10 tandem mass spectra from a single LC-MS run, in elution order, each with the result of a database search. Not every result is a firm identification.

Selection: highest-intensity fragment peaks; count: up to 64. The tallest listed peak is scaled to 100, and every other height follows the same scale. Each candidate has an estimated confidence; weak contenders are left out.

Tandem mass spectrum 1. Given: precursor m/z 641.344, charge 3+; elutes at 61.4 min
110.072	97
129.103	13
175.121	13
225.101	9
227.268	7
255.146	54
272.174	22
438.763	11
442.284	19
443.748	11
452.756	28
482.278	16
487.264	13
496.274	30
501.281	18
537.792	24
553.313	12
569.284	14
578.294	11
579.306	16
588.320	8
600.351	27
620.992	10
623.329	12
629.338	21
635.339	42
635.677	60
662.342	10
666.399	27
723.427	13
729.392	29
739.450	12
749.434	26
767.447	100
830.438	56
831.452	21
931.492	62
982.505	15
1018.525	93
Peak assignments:
y1 175.121
y2 272.174
y4 501.281
y5 600.351
y6 729.392
y7 830.438
y8 931.492
y9 1018.525
y10++ 578.294
b4 553.313
b5 666.399
b6 767.447
b7++ 452.756
b8++ 496.274
y2-NH3 255.146
y10-H2O++ 569.284
b6-H2O 749.434
b7-H2O++ 443.748
b8-H2O++ 487.264
b9-H2O++ 537.792
b10-H2O++ 588.320
a6 739.450
prec-H2O+++ 635.339
prec-NH3+++ 635.677
internal HS 225.101
immonium H 110.072
Candidates, best first:
1) (+57.02)-RPELLTHSTTEVTQPR (outside chance)
2) RPE(+57.02)LLTHSTTEVTQPR (outside chance)
Measured neutral mass: 1921.010 Da

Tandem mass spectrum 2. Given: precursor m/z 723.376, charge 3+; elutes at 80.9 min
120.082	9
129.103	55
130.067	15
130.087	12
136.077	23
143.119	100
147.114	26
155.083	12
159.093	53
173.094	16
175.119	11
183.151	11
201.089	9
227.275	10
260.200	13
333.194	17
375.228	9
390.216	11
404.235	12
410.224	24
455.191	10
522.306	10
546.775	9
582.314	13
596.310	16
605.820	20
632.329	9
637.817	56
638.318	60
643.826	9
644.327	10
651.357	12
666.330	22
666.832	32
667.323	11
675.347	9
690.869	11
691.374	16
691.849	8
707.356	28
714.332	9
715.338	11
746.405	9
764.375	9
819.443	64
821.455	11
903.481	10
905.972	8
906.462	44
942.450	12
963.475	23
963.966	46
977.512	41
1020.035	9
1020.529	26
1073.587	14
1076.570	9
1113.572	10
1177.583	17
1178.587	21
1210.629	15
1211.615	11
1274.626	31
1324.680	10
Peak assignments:
y1 175.119
y3 375.228
y4 522.306
y5 651.357
y7 819.443
y7++ 410.224
y8 906.462
y9 977.512
y10 1076.570
y12 1324.680
y17++ 963.966
y18++ 1020.529
b9++ 546.775
b10++ 596.310
b12++ 675.347
b12-H2O++ 666.330
b12-NH3++ 666.832
b13-NH3++ 715.338
immonium F 120.082
Candidates, best first:
1) KIDSQ(+0.98)RDFTVASPAEFVTR (favoured)
Measured neutral mass: 2167.106 Da

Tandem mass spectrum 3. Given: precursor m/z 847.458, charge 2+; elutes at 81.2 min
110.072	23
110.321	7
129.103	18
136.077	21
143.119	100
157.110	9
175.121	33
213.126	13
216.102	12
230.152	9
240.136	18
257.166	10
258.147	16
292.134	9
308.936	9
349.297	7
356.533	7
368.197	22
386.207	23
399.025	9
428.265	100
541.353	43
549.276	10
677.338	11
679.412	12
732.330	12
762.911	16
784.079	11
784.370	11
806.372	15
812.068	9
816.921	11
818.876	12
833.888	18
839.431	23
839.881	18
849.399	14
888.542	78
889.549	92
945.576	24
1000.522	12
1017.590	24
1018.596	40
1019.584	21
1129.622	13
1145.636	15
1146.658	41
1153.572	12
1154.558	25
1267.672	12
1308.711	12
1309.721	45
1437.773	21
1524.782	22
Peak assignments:
y1 175.121
y4 428.265
y5 541.353
y8 888.542
y9 1017.590
y10 1145.636
y11 1308.711
b2 258.147
b3 386.207
b4 549.276
b5 677.338
b6 806.372
b9 1153.572
y1-H2O 157.110
y2-NH3 257.166
b2-H2O 240.136
b3-H2O 368.197
a1 143.119
a2 230.152
internal SQ 216.102
internal QY 292.134
immonium H 110.072
immonium Y 136.077
Candidates, best first:
1) (+57.02)-LSQYQEPLHLPGVR (favoured)
Measured neutral mass: 1692.901 Da

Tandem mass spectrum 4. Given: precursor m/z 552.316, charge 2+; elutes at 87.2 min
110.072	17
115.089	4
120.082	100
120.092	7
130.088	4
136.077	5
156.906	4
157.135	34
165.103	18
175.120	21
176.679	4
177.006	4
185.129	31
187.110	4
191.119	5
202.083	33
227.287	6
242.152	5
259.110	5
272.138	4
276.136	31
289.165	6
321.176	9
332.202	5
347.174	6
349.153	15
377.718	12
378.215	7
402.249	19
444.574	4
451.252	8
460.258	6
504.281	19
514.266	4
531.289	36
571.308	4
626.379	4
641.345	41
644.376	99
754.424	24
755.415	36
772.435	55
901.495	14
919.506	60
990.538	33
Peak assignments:
y1 175.120
y2 289.165
y3 402.249
y4 531.289
y5 644.376
y6 772.435
y7 919.506
y8 990.538
b2 185.129
b3 332.202
b4 460.258
y2-NH3 272.138
y4-NH3 514.266
y6-H2O 754.424
y6-NH3 755.415
y6-H2O++ 377.718
y7-H2O 901.495
y7-H2O++ 451.252
a2 157.135
internal QL 242.152
internal FQ 276.136
internal AFQ 347.174
immonium F 120.082
Candidates, best first:
1) LAFQLELNR (secure)
Intensity explained: 74%; Backbone bonds with an ion: 8 of 8; Measured neutral mass: 1102.617 Da

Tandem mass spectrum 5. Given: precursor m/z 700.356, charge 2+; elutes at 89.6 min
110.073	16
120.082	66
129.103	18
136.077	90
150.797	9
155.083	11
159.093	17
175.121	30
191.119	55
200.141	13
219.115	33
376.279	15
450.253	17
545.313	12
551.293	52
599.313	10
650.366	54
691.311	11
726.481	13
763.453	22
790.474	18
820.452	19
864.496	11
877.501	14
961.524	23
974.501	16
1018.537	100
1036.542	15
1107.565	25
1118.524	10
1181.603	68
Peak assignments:
y1 175.121
y4 450.253
y5 551.293
y6 650.366
y7 763.453
y8 864.496
y9 961.524
y10 1018.537
y11 1181.603
b2 219.115
a2 191.119
immonium F 120.082
immonium Y 136.077
Candidates, best first:
1) AFYGD(-18.01)TLVTGFAR (probable)
Intensity explained: 70%; Backbone bonds with an ion: 9 of 12; Protein match: Methylcrotonoyl-CoA carboxylase beta chain, mitochondrial (MCCC2, Q9HCC0); Measured neutral mass: 1398.697 Da

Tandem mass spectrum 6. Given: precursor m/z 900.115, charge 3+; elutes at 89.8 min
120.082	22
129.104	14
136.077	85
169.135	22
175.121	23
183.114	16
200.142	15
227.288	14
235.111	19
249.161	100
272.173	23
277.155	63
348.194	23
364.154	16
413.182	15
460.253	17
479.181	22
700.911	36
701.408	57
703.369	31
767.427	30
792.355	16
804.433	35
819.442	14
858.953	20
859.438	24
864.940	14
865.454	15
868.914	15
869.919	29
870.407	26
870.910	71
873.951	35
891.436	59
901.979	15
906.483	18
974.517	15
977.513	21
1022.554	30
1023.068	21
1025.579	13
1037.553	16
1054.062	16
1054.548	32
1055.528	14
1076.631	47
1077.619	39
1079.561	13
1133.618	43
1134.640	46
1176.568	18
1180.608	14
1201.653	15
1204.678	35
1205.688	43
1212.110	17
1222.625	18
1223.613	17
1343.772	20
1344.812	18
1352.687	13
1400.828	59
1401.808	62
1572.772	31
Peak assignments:
y1 175.121
y2 272.173
y4 460.253
y6 767.427
y9 1076.631
y11 1204.678
y13 1400.828
y13++ 700.911
y19++ 1054.062
b2 277.155
b3 348.194
a2 249.161
internal YAE 364.154
internal PSNN 413.182
internal YAED 479.181
immonium F 120.082
immonium Y 136.077
y13++ iso1 701.408
y11 iso1 1205.688
Candidates, best first:
1) IYAEDPSNNFM(+15.99)PVAGPLVH(+57.02)LSTPR (outside chance)
Measured neutral mass: 2697.323 Da

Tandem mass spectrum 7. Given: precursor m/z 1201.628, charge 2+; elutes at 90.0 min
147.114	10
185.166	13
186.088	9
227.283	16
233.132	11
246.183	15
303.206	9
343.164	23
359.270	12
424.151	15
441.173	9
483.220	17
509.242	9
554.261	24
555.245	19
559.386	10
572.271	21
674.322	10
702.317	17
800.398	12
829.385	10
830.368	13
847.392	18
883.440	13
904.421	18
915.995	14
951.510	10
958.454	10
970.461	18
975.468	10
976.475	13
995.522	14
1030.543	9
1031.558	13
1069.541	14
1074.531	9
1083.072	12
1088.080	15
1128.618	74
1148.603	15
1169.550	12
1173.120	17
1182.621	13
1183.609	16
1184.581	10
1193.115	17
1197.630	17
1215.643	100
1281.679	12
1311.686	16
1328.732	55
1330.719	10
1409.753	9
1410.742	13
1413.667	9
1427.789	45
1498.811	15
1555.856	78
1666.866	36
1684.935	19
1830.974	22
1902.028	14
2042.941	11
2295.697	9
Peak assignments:
y1 147.114
y2 246.183
y3 359.270
y5 559.386
y8 1031.558
y9 1128.618
y10 1215.643
y11 1328.732
y12 1427.789
y13 1498.811
y14 1555.856
y16 1830.974
y16++ 915.995
y17 1902.028
y17++ 951.510
y19++ 1030.543
b3 343.164
b6 572.271
b8 847.392
b9 904.421
b10 975.468
b11 1074.531
y10-H2O 1197.630
y11-NH3 1311.686
y15-NH3 1666.866
b5-H2O 483.220
b6-H2O 554.261
b6-NH3 555.245
b7-NH3 702.317
b8-H2O 829.385
b8-NH3 830.368
prec-NH3++ 1193.115
internal NA 186.088
Candidates, best first:
1) LDNASAFQGAVISPH(+57.02)YDSLLVK (uncertain)
2) LDNASAFQGAVISPHYD(+57.02)SLLVK (outside chance)
Measured neutral mass: 2401.241 Da

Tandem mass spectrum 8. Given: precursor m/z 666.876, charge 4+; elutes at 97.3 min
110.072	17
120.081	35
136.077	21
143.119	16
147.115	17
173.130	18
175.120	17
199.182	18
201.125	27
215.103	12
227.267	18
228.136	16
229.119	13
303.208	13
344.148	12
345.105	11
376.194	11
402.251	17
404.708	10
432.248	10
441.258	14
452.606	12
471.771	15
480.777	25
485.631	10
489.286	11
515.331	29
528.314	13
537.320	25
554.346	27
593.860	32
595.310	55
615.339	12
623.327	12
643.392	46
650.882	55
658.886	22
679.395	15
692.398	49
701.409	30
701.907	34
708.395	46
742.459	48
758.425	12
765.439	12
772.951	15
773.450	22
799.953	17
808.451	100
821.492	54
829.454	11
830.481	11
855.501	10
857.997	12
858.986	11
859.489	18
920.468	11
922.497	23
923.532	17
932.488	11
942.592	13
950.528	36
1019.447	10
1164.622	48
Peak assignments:
y1 147.115
y3 303.208
y4 432.248
y5 595.310
y6 708.395
y7 821.492
y8 950.528
y10 1164.622
b4 441.258
b5 554.346
b8 859.489
b9++ 480.777
b10++ 537.320
b11++ 593.860
b12++ 650.882
b13++ 701.409
b15++ 808.451
b16++ 857.997
b17++ 922.497
b17+++ 615.339
b9-H2O++ 471.771
b10-H2O++ 528.314
b13-H2O++ 692.398
b15-NH3++ 799.953
internal TV-CO 173.130
internal TV 201.125
internal VD 215.103
internal QV 228.136
internal VE 229.119
internal DVE 344.148
immonium H 110.072
immonium Y 136.077
b13++ iso1 701.907
Candidates, best first:
1) RGQVLPAHTLLNTVDVELIYEGVK (secure)
Intensity explained: 64%; Backbone bonds with an ion: 17 of 23; Protein match: Acetyl-CoA carboxylase 1 (ACACA, Q13085); Measured neutral mass: 2663.475 Da

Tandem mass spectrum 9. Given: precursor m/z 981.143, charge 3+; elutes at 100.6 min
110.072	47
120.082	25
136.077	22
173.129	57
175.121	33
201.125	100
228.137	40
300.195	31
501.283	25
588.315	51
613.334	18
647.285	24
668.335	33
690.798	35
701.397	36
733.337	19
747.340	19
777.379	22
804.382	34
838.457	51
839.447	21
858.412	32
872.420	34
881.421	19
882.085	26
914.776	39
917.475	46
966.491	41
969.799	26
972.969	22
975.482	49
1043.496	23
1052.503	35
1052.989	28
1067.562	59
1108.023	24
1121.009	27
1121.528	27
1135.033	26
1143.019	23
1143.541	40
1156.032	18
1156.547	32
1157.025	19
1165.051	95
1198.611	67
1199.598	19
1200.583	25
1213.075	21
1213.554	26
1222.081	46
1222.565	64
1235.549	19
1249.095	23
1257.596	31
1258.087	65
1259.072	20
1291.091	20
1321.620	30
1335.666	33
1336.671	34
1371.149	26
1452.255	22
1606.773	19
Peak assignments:
y1 175.121
y4 501.283
y5 588.315
y6 701.397
y7 838.457
y9 1067.562
y10 1198.611
y11 1335.666
y11++ 668.335
y20++ 1165.051
y21++ 1222.081
y22++ 1257.596
y23++ 1321.620
y23+++ 881.421
y24++ 1371.149
b2 201.125
b3 300.195
b6 613.334
b15 1606.773
b16++ 872.420
b19++ 1052.503
b20++ 1121.009
y19-NH3++ 1108.023
y20-H2O++ 1156.032
y20-NH3++ 1156.547
y21-H2O++ 1213.075
y21-NH3++ 1213.554
y22-NH3++ 1249.095
b19-H2O++ 1043.496
a2 173.129
prec-NH3+++ 975.482
internal VQ 228.137
immonium H 110.072
y22++ iso1 1258.087
y11 iso1 1336.671
Candidates, best first:
1) SLVQANPEVAMDSIIHMTQHISPTQR with a potassium ion in place of a proton (+37.956 Da); the site is not settled (probable)
Protein match: Acetyl-CoA carboxylase 1 (ACACA, Q13085); Measured neutral mass: 2940.407 Da

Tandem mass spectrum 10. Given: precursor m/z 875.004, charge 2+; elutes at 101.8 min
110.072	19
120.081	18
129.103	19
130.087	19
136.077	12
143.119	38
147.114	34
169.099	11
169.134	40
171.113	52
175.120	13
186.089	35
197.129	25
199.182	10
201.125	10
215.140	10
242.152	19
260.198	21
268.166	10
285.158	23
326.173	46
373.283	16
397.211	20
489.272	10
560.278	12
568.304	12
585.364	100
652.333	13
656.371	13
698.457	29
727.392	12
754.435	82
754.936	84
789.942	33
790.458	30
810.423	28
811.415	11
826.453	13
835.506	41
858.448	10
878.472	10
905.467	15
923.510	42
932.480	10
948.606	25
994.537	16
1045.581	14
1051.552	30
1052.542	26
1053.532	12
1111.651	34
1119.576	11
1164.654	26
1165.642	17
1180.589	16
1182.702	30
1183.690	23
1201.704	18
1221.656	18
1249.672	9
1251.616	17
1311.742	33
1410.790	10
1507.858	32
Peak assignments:
y1 147.114
y2 260.198
y3 373.283
y5 585.364
y6 698.457
y7 835.506
y8 948.606
y9 1111.651
y10 1182.702
y11 1311.742
y11++ 656.371
y12 1410.790
y13 1507.858
y13++ 754.435
y14++ 789.942
b2 171.113
b3 242.152
b10 1051.552
b11 1164.654
y1-H2O 129.103
y1-NH3 130.087
y10-NH3 1165.642
a2 143.119
internal AP 169.099
internal PV-CO 169.134
internal PV 197.129
internal APV 268.166
internal PVQ(+0.98) 326.173
internal APVQ(+0.98) 397.211
immonium H 110.072
immonium Y 136.077
y13++ iso1 754.936
Candidates, best first:
1) GLAPVQ(+0.98)AYLHIPDIIK (secure)
Intensity explained: 66%; Backbone bonds with an ion: 13 of 15; Protein match: Pyruvate carboxylase, mitochondrial (PC, P11498); Measured neutral mass: 1747.993 Da

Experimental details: Source organism: Homo sapiens. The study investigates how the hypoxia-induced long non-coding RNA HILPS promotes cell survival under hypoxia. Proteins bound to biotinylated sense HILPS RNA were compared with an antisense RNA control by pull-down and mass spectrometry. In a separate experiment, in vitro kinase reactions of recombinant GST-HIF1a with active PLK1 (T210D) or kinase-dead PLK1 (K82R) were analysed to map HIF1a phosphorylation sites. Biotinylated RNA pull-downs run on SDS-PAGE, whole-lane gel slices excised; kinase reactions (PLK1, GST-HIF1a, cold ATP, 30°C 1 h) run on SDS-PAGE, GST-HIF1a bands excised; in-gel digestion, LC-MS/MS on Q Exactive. Sample conditions: material: RNA pull-down eluate; treatment: bait: biotinylated antisense HILPS RNA (control). Proteolysis: trypsin. These are HCD spectra acquired on Q Exactive.